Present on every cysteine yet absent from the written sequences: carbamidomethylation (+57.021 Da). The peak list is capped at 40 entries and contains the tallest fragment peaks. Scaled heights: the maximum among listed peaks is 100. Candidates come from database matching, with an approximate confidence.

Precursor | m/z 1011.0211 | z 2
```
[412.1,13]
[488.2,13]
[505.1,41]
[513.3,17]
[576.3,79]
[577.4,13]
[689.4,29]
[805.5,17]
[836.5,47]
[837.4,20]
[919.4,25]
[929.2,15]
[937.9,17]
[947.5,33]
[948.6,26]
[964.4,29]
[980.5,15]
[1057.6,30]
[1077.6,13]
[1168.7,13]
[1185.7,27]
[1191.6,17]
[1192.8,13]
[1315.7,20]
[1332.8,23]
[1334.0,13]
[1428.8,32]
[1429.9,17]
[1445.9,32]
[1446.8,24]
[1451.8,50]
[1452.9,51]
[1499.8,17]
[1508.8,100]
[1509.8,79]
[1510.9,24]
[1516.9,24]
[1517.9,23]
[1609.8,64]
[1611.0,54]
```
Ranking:
1. ALNITGPYNIQFIAKDNE, high, 99%
Mods: none
Monoisotopic mass: 2020.0266 Da
Precursor error: +0.5 ppm
Share of listed intensity explained: 89%
Cleavages seen: 10 of 17
From protein: Multifunctional protein ura1 (ura1, Q09794)
Species: Schizosaccharomyces pombe
Measured neutral mass: 2020.028 Da
Residues whose order the peaks leave open: A1-I4, P7-Y8, K15-E18
Annotated peaks: 488.2 [y_4-NH3] | 505.1 [y_4] | 513.3 [b_5] | 576.3 [y_5] | 577.4 [y_5 isotope] | 689.4 [y_6] | 805.5 [y_14++] | 836.5 [y_7] | 837.4 [y_7 isotope] | 947.5 [y_8-NH3] | 964.4 [y_8] | 1057.6 [b_10] | 1077.6 [y_9] | 1168.7 [b_11-NH3] | 1185.7 [b_11] | 1191.6 [y_10] | 1192.8 [y_10 isotope] | 1315.7 [b_12-NH3] | 1332.8 [b_12] | 1334.0 [b_12 isotope] | 1428.8 [b_13-NH3] | 1429.9 [b_13-NH3 isotope] | 1445.9 [b_13] | 1446.8 [b_13 isotope] | 1451.8 [y_12] | 1452.9 [y_12 isotope] | 1499.8 [b_14-NH3] | 1508.8 [y_13] | 1509.8 [y_13 isotope] | 1516.9 [b_14] | 1517.9 [b_14 isotope] | 1609.8 [y_14] | 1611.0 [y_14 isotope]

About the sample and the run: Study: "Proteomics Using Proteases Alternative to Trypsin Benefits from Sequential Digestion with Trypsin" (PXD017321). Sampled organism(s): Schizosaccharomyces pombe OY26. Experimental condition: strain: oy26; material: whole cell lysate; extract: in-gel digest with GluC. Protease: Glu-C. Spectra were acquired by CID fragmentation; the instrument was LTQ Orbitrap Elite. Expect fragment mass errors of up to 0.5 m/z.